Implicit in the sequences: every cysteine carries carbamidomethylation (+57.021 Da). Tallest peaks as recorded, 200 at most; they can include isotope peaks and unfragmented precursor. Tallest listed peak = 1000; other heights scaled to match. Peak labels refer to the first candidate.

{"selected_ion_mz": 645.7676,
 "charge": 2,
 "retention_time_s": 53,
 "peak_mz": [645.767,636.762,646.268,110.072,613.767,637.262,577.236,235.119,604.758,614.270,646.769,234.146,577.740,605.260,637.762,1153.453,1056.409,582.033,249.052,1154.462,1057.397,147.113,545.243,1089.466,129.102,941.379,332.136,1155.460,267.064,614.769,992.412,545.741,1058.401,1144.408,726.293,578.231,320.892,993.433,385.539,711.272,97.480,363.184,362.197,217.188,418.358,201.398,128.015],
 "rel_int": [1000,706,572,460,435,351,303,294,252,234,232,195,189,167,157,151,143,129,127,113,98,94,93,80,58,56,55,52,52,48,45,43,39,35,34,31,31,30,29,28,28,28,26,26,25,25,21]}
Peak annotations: 645.767 precursor^2 | 636.762 precursor-H2O^2 | 646.268 precursor^2+i | 110.072 imm(H) | 613.767 precursor-CH4SO^2 | 637.262 precursor-H2O^2+i | 577.236 y10^2 | 235.119 b2 | 614.270 precursor-CH4SO^2+i | 646.769 precursor^2+2i | 234.146 y2 | 577.740 y10^2+i | 637.762 precursor-H2O^2+2i | 1153.453 y10 | 1056.409 y9 | 1154.462 y10+i | 1057.397 b9 | 147.113 y1 | 1089.466 y10-CH4SO | 129.102 y1-H2O | 941.379 y8 | 332.136 b3-H2O | 1155.460 y10+2i | 614.769 precursor-CH4SO^2+2i | 992.412 y9-CH4SO | 1058.401 b9+i | 1144.408 b10 | 726.293 y6 | 363.184 y3
Putative IDs:
  HPDSQSM(ox)EESK, probability 0.99
Modified residues: oxidation on M7; Molecular formula: C50H79N15O23S; Calculated monoisotopic mass: 1289.5194 Da; Matched intensity: 84%; Bond coverage: 7 of 10

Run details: Species sampled: Homo sapiens. Experimental condition: strain: U2OS; extract: His10-SUMO-2 conjugate purification (denaturing). Enzyme: trypsin. MS/MS fragmentation: HCD.